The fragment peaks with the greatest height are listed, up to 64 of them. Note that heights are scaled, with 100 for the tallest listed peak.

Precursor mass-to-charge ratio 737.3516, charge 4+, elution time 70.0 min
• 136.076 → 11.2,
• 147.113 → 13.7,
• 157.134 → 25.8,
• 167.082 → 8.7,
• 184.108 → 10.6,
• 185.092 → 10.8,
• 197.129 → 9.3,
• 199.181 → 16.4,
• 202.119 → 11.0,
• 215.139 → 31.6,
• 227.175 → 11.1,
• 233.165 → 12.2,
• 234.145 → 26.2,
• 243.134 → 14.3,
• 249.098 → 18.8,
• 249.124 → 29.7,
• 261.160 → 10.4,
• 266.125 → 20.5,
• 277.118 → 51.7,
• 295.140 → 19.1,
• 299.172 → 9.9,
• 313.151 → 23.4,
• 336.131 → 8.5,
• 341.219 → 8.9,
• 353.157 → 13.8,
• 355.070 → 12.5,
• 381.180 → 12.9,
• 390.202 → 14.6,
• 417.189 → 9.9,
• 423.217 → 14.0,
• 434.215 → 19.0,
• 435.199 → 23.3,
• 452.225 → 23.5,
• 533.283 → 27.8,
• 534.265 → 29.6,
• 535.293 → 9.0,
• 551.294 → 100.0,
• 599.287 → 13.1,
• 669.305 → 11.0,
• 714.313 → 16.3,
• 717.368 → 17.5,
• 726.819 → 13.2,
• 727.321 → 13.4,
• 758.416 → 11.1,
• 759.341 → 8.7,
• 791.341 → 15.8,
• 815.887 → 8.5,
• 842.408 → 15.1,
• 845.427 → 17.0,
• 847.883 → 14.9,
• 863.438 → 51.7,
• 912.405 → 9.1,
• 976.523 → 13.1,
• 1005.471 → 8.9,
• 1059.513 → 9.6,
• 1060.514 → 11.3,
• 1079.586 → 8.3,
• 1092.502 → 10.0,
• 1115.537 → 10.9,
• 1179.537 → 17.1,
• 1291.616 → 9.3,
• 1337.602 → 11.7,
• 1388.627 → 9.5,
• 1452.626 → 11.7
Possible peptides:
1. QHSVVPSQIFELEDGTSSYKDFAM[Oxidation]SK | more likely than not
2. QHSVVPSQIFELEDGTSSYKDAFM[Oxidation]SK | less likely
Interpreted peaks under the best match: {"imm Y": 136.076, "y1": 147.113, "int PS-18": 167.082, "int PS": 185.092, "int VP": 197.129, "int EL-28": 215.139, "int IF-28": 233.165, "y2": 234.145, "int EL": 243.134, "b2-17": 249.098, "int FE-28": 249.124, "int IF": 261.160, "b2": 266.125, "int FE": 277.118, "int PSQ-18": 295.140, "int PSQ": 313.151, "b3-17": 336.131, "b3": 353.157, "y3": 381.180, "int IFE": 390.202, "b8-18(2+)": 423.217, "b4-18": 434.215, "b4-17": 435.199, "b4": 452.225, "b5-18": 533.283, "b5-17": 534.265, "b5": 551.294, "y5": 599.287, "y12(2+)": 669.305, "y6": 714.313, "b7-18": 717.368, "y13(2+)": 726.819, "y13(2+)+i": 727.321, "y14-64(2+)": 759.341, "y14(2+)": 791.341, "y15-64(2+)": 815.887, "y7": 842.408, "b8-18": 845.427, "y15(2+)": 847.883, "b8": 863.438, "y16(2+)": 912.405, "b9": 976.523, "y8": 1005.471, "y9": 1092.502, "y10-64": 1115.537, "y10": 1179.537, "y12": 1337.602, "y13-64": 1388.627, "y13": 1452.626}

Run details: Biological source: Homo sapiens. Experimental condition: clinical group: histologically normal; time: fetal; material: ovary; extract: SDS-PAGE gel protein fractionation; method: gel fractionation, LTQ Orbitrap Velos; fraction: 12. The protease used was trypsin. The peptide ions were fragmented by HCD.